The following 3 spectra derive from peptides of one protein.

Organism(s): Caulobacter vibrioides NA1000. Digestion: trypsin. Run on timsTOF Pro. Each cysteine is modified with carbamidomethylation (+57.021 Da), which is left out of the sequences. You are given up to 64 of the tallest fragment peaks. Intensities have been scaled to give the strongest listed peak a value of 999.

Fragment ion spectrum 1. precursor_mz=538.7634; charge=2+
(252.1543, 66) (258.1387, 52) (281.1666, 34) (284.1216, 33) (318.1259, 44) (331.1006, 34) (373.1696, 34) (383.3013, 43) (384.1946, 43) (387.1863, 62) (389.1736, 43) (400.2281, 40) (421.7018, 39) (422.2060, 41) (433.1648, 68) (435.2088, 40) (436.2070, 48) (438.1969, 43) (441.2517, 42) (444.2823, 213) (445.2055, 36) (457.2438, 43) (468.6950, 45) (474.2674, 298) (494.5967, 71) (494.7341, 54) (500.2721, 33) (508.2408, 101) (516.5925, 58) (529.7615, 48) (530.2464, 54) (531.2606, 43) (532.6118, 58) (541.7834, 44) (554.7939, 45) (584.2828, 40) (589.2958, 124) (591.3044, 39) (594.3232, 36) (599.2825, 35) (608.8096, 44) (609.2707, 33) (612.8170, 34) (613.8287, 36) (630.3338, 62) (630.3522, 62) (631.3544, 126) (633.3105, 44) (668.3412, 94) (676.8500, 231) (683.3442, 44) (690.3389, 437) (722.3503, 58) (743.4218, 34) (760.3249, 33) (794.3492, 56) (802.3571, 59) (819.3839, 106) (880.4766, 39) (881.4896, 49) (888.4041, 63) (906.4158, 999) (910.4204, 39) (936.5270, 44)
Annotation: 474.2674 is y4; 589.2958 is y5; 690.3389 is y6; 819.3839 is y7; 906.4158 is y8; 387.1863 is b4; 457.2438 is y4-NH3; 802.3571 is y7-NH3; 888.4041 is y8-H2O; 494.7341 is y9-NH3 2+; 529.7615 is precursor-H2O 2+; 530.2464 is precursor-NH3 2+
Best candidate: AVSETDLADR
Probability: 0.99
Could also be: none in contention

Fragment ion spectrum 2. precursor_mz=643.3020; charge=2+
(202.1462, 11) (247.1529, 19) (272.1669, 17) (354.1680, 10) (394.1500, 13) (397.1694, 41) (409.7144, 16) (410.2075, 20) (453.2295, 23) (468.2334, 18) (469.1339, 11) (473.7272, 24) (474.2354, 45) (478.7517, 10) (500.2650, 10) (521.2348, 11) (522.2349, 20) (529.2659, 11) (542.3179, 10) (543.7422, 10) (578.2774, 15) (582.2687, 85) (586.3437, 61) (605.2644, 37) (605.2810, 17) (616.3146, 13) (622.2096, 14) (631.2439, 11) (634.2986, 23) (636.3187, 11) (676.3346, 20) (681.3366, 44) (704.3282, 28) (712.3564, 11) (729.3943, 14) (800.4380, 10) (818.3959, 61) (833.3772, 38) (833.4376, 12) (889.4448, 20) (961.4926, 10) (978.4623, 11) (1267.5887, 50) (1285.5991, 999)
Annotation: 453.2295 is y3; 582.2687 is y4; 681.3366 is y5; 818.3959 is y6; 889.4448 is y7; 473.7272 is y8 2+; 397.1694 is b4; 605.2644 is b6; 704.3282 is b7; 833.3772 is b8; 522.2349 is y9-H2O 2+; 676.3346 is a7; 634.2986 is precursor-H2O 2+; 1285.5991 is precursor
Best candidate: [-17.0265]-QLDGAHVEFMR
Probability: 0.99
Could also be: none in contention

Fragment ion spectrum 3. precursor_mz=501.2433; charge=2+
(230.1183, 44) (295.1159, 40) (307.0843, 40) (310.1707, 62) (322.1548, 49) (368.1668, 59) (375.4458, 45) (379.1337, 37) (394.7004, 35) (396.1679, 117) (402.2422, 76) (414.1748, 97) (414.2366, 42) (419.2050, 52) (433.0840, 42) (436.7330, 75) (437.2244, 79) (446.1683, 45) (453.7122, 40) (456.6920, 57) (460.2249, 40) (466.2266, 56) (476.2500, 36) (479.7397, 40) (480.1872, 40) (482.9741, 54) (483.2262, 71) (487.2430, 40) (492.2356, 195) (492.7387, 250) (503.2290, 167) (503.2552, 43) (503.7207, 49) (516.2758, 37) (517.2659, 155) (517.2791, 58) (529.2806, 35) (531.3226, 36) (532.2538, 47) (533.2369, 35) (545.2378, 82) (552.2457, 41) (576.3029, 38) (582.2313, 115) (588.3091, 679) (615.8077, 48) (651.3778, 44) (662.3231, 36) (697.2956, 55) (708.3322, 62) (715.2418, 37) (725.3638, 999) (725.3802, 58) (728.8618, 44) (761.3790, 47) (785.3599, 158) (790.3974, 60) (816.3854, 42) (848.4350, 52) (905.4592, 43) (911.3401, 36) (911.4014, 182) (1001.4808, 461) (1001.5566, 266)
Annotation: 402.2422 is y3; 517.2791 is y4; 588.3091 is y5; 725.3638 is y6; 414.1748 is b3; 708.3322 is y6-NH3; 396.1679 is b3-H2O; 582.2313 is b5-H2O; 492.2356 is precursor-H2O 2+; 492.7387 is precursor-NH3 2+; 1001.4808 is precursor
Best candidate: EFHADNIR
Probability: 0.99
Could also be: none in contention

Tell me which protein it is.
Phospho-2-dehydro-3-deoxyheptonate aldolase (CCNA_02385, A0A0H3CBY3).

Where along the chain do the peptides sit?
EFHADNIR (76-83), QLDGAHVEFMR (273-283), AVSETDLADR (412-421).

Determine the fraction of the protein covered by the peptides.
6%, that is 29 of 459 residues.